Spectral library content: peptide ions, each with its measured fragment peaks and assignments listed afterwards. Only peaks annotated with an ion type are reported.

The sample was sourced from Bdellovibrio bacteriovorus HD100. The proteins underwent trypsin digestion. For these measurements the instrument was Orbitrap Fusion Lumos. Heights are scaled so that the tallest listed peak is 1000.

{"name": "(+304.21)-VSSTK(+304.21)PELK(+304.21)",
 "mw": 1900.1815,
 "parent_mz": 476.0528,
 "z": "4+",
 "peak_list": [[305.214, 696, "intact tag"], [404.282, 317, "b1"], [451.319, 1000, "y1"], [491.315, 184, "b2"], [556.351, 798, "b5++"], [560.336, 99, "b3-H2O"], [564.403, 464, "y2"], [661.386, 73, "b4-H2O"], [669.399, 60, "b7++"], [693.441, 305, "y3"], [790.499, 210, "y4"]]}
Estimated probability: 99%

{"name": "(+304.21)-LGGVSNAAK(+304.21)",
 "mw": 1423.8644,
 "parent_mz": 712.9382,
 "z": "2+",
 "peak_list": [[305.214, 490, "intact tag"], [390.304, 401, "a1"], [418.298, 1000, "b1"], [451.319, 754, "y1"], [475.320, 292, "b2"], [522.357, 544, "y2"], [532.343, 358, "b3"], [593.393, 353, "y3"], [603.415, 202, "a4"], [631.410, 573, "b4"], [703.934, 241, "prec-H2O++"], [704.428, 251, "prec-NH3++"], [707.436, 319, "y4"], [718.443, 221, "b5"], [794.469, 621, "y5"], [832.483, 449, "b6"], [875.528, 118, "y6-H2O"], [893.539, 112, "y6"], [903.522, 503, "b7"], [946.557, 101, "a8"], [950.562, 195, "y7"], [974.559, 653, "b8"], [1007.579, 934, "y8"]]}
Estimated probability: 99%

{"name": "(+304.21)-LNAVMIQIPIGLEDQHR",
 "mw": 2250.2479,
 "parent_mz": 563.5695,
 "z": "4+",
 "peak_list": [[175.119, 65, "y1"], [183.149, 178, "internal IP-CO"], [211.144, 65, "internal IP"], [214.155, 142, "internal IQ-CO"], [217.136, 158, "internal MI-CO"], [242.150, 273, "internal IQ"], [245.131, 72, "internal MI"], [268.165, 55, "internal PIG"], [305.214, 49, "intact tag"], [312.177, 37, "y2"], [373.190, 292, "internal MIQ"], [418.298, 171, "b1"], [427.709, 55, "y7++"], [440.236, 184, "y3"], [484.251, 51, "y8++"], [532.341, 640, "b2"], [532.777, 339, "y9++"], [555.262, 105, "y4"], [575.383, 161, "a3"], [589.320, 55, "y10++"], [603.378, 1000, "b3"], [674.450, 62, "a4"], [684.305, 146, "y5"], [702.446, 511, "b4"], [797.389, 61, "y6"], [833.486, 235, "b5"], [854.410, 504, "y7"], [967.493, 140, "y8"], [1046.535, 37, "y9-H2O"], [1047.525, 53, "y9-NH3"], [1064.546, 904, "y9"], [1177.631, 79, "y10"]]}
Estimated probability: 99%

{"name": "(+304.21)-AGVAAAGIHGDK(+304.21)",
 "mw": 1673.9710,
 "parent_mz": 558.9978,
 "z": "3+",
 "peak_list": [[110.071, 420, "H immonium"], [305.214, 114, "intact tag"], [376.251, 200, "b1"], [380.717, 932, "y4++"], [433.273, 104, "b2"], [451.320, 252, "y1"], [532.342, 311, "b3"], [566.347, 196, "y2"], [603.379, 518, "b4"], [623.369, 1000, "y3"], [674.415, 379, "b5"], [745.454, 237, "b6"], [760.430, 656, "y4"], [802.474, 960, "b7"], [887.564, 115, "a8"], [915.560, 303, "b8"], [1001.570, 84, "y7"]]}
Estimated probability: 99%

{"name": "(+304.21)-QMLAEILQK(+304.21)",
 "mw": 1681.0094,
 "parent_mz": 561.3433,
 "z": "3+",
 "peak_list": [[201.087, 73, "internal AE"], [242.149, 34, "internal LQ"], [281.679, 108, "y2-NH3++"], [290.194, 36, "y2++"], [305.214, 100, "intact tag"], [405.278, 29, "a1"], [433.273, 270, "b1"], [451.320, 643, "y1"], [564.314, 603, "b2"], [579.379, 512, "y2"], [649.405, 35, "a3"], [677.398, 441, "b3"], [692.463, 301, "y3"], [720.440, 34, "a4"], [748.434, 437, "b4"], [805.551, 35, "y4"], [849.483, 75, "a5"], [877.477, 1000, "b5"], [962.565, 30, "a6"], [990.562, 118, "b6"]]}
Estimated probability: 99%